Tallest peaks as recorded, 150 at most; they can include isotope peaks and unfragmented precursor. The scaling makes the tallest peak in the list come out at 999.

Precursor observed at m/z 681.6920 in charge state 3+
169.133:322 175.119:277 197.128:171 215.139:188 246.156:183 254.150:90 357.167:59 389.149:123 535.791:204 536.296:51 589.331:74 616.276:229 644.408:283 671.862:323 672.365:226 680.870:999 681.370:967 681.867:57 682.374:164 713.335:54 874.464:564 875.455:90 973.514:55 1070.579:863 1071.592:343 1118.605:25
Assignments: 1070.579 [y(10)]; 874.464 [y(8)]; 169.133 [int. PV-CO]; 175.119 [y(1)]; 616.276 [b(5)]; 535.791 [y(10)++]; 215.139 [int. LT]; 246.156 [y(2)]; 197.128 [int. PV]; 389.149 [b(3)]; 254.150 [int. PVG]; 589.331 [y(5)]; 713.335 [b(6)]; 536.296 [y(10)++ M+1]
Leading candidate: C[+57.0215]LDINPFLPVGIDLTEAR (confident)
Modified residues: carbamidomethylation on C1
Calculated monoisotopic mass: 2042.0507 Da
Precursor error: +1.7 ppm
Intensity explained: 49%
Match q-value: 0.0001
Source protein: Glutamate--cysteine ligase (gshA, Q88R90)
Protein positions: 330-347
Organism: Pseudomonas putida
Order not shown by the fragments: C1-D3, I4-N5, F7-L8, P9-V10, G11-D13, L14-E16

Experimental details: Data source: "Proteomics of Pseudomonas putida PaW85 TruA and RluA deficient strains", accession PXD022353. The sample originates from Pseudomonas putida KT2440. The proteins underwent trypsin digestion. Data acquired on LTQ Orbitrap XL.